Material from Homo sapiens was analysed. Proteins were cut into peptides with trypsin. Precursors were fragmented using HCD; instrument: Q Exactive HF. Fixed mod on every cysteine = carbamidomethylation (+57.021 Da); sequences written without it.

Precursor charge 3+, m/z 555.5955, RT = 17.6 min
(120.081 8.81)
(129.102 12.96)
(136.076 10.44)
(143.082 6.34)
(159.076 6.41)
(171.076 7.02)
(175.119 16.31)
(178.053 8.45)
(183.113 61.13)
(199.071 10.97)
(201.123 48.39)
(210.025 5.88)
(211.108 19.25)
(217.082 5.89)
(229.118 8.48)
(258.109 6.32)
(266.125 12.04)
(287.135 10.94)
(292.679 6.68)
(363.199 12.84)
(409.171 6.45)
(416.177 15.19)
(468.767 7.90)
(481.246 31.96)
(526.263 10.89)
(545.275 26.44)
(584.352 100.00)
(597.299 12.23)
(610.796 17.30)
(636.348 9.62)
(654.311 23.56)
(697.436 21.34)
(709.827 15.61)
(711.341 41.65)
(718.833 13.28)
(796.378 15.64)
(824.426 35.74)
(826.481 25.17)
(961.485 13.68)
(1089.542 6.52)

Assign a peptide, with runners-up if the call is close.
EVESMGAHLNAYSTR
Estimated confidence: very high

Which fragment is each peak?
201.12 is a2+, 711.34 is y6+, 824.43 is y7+, 481.25 is y8++, 545.28 is y10++, 654.31 is y12++, 211.11 is b2-H2O+, 610.80 is y11++, 175.12 is y1+, 709.83 is y13-H2O++, 961.49 is y8+, 718.83 is y13++, 363.20 is y3+, 597.30 is y5+, 266.13 is GAH internal, 199.07 is ES-H2O internal, 526.26 is y4+, 136.08 is Y immonium, 229.12 is b2+, 1089.54 is y10+, 217.08 is ES internal